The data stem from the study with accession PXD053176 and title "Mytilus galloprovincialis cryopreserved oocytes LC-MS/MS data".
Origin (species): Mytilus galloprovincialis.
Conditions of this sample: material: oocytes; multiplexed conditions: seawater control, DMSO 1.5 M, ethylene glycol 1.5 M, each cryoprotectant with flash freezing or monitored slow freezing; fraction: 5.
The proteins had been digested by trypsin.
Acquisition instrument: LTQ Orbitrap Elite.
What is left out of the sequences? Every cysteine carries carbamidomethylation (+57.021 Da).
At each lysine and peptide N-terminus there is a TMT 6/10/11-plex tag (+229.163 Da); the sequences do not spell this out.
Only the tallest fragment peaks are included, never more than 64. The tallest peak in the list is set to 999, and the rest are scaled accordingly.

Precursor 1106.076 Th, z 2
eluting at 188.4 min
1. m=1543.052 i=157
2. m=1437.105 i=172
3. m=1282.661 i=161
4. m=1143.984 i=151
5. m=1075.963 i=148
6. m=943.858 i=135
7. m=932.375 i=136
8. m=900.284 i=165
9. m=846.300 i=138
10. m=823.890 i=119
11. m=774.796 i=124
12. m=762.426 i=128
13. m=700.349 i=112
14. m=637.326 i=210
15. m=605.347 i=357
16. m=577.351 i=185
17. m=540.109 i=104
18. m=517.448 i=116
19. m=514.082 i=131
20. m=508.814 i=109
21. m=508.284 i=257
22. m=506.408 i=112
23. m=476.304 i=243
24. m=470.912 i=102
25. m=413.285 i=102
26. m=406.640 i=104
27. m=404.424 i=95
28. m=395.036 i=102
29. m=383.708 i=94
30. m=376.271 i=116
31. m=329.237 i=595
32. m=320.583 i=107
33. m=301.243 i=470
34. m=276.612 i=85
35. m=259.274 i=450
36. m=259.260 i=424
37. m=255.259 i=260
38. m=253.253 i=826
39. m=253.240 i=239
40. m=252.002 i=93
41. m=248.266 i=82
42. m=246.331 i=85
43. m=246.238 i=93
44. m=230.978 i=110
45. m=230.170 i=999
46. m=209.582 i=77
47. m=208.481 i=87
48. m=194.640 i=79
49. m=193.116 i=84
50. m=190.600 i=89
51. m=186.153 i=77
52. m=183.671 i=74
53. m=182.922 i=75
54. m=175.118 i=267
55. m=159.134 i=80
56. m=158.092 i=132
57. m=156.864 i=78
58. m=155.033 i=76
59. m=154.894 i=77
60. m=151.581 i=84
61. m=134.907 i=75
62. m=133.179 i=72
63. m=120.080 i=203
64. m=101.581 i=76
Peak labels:
| m/z | ion |
|---|---|
| 175.118 | y1 +R |
| 508.284 | y4 +VSF |
| 637.326 | y5 +E |
| 329.237 | b1 +V |
| 476.304 | b2 +F |
| 605.347 | b3 +E |
| 158.092 | y1-NH3 |
| 301.243 | a1 |
| 577.351 | a3 |
| 120.080 | imm F |
| 230.170 | whole tag |
Candidate sequences:
- VFEISLADLQNDEVSFR [fairly high]
PTMs: only the fixed ones | Share of listed intensity explained: 35% | Bond coverage: 6 of 16 | Protein: Small ribosomal subunit protein eS1 (MGAL_10B057105, A0A8B6CX88) | Protein's organism: Mytilus galloprovincialis | Residues whose order the peaks leave open: I4-D12, V14-F16